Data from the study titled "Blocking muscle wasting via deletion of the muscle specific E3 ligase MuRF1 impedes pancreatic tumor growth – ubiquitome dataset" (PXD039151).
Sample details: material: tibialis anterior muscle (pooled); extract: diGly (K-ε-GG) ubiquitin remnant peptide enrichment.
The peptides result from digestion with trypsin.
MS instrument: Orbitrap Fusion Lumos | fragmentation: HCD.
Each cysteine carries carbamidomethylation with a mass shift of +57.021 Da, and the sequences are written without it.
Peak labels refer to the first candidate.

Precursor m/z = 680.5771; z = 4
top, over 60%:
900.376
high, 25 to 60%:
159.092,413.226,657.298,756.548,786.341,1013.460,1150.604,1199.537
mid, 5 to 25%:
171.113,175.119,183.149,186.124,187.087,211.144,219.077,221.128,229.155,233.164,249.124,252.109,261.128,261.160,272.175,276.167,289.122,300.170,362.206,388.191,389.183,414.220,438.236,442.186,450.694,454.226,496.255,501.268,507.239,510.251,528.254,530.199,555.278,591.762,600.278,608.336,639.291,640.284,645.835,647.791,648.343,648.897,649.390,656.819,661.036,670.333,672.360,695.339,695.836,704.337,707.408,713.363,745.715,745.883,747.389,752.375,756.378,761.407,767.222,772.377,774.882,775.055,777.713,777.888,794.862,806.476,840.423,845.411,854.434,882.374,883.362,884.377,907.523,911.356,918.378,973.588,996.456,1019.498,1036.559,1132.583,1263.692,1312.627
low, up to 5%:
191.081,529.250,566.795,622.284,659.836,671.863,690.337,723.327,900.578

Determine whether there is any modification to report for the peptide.
Yes, it bears dioxidation on W3.

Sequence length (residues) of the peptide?
21 amino acid residues.

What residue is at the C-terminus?
Arginine (R).

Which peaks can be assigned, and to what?
175.119 y1+, 276.167 y2+, 413.226 y3+, 528.254 y4+, 657.298 y5+, 786.341 y6+, 900.376 y7+, 450.694 y7++, 1013.460 y8+, 507.239 y8++, 1199.537 y9+, 600.278 y9++, 1312.627 y10+, 656.819 y10++, 713.363 y11++, 777.713 y18+++, 171.113 b2+, 389.183 b3+, 640.284 b5+, 918.378 b7+, 647.791 b10++, 704.337 b11++, 510.251 y4-H2O+, 639.291 y5-H2O+, 882.374 y7-H2O+, 883.362 y7-NH3+, 442.186 y7-NH3++, 996.456 y8-NH3+, 591.762 y9-NH3++, 777.888 y12-H2O++, 622.284 b5-H2O+, 695.339 b11-H2O++, 695.836 b11-NH3++, 752.375 b12-NH3++, 845.411 b13-NH3++, 221.128 int. TF-CO, 233.164 int. FL-CO, 249.124 int. TF, 252.109 int. HN, 261.160 int. FL, 272.175 int. IW-CO, 300.170 int. IW, 362.206 int. TFL, 530.199 int. HNYD, 159.092 imm. W

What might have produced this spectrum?
1) GIW[Dioxidation]HNYDKTFLIWINEEDHTR	highly likely

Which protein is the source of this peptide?
Creatine kinase S-type, mitochondrial (Ckmt2, Q6P8J7), residues 250 to 270.

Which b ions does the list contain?
b2, b3, b5, b7, b10 and b11.

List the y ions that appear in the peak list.
y1, y2, y3, y4, y5, y6, y7, y8, y9, y10, y11 and y18.